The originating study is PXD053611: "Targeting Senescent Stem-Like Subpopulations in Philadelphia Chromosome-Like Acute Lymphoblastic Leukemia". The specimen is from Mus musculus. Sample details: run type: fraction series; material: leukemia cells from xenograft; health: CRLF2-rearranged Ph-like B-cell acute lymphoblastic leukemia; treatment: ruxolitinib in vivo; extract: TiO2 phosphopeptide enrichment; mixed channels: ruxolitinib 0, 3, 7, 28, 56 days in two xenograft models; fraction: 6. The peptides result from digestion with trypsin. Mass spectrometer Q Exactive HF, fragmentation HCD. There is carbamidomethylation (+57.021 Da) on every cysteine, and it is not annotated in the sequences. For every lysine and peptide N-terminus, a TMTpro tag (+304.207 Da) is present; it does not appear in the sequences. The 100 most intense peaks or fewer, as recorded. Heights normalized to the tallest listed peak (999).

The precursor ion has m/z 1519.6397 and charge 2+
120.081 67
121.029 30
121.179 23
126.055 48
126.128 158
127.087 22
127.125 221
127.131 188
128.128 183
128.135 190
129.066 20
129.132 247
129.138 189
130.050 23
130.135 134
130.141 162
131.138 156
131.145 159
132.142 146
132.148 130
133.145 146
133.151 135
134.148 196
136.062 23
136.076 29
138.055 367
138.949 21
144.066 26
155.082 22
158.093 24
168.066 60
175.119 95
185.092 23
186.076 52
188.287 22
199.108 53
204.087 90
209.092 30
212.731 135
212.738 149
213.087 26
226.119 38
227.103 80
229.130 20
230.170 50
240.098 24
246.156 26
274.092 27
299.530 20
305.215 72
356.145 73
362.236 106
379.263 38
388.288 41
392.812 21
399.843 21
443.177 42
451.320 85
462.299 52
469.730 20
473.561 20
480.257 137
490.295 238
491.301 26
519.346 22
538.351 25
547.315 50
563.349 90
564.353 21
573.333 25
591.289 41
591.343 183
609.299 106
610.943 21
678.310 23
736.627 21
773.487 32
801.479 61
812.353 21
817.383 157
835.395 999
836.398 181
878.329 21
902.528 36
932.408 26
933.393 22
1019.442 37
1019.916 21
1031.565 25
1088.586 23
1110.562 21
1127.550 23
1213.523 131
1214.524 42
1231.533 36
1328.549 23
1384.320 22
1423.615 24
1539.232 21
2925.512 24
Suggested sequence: GQTPLTEGS(ph)EDLDGHS(ph)DPEESFAR (almost certain)
Molecular formula: C114[13C]7H187N31[15N]2O54P2; Calculated mass: 3037.2552 Da; Bond coverage: 12 of 23; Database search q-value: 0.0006; Protein match: Reticulophagy regulator 3 (Retreg3, Q9CQV4); Residues: 305-328
Fragment matches: F immonium (120.081); tag reporter (126.128); tag reporter (127.125); tag reporter (127.131); tag reporter (128.128); tag reporter (128.135); tag reporter (129.132); tag reporter (129.138); tag reporter (130.135); tag reporter (130.141); tag reporter (131.138); tag reporter (131.145); tag reporter (132.142); tag reporter (132.148); tag reporter (133.145); tag reporter (133.151); tag reporter (134.148); y1-NH3 (158.093); y1 (175.119); int. DP-CO (185.092); int. TP (199.108); int. PE-H2O (209.092); int. DP (213.087); int. PE (227.103); y2-NH3 (229.130); y2 (246.156); whole tag (305.215); int. PEE (356.145); b1 (362.236); int. PEES (443.177); a2 (462.299); y4 (480.257); b2 (490.295); b2 isotope (491.301); a3 (563.349); a3 isotope (564.353); b3-H2O (573.333); y5-H2O (591.289); b3 (591.343); y5 (609.299); a5 (773.487); b5 (801.479); y7-H2O (817.383); y7 (835.395); y7 isotope (836.398); b6 (902.528); y8-H2O (932.408); y8-NH3 (933.393); y9-H3PO4 (1019.442); b7 (1031.565); b8 (1088.586); y11-H3PO4 (1213.523); y11-H3PO4 isotope (1214.524); y12-H3PO4 (1328.549)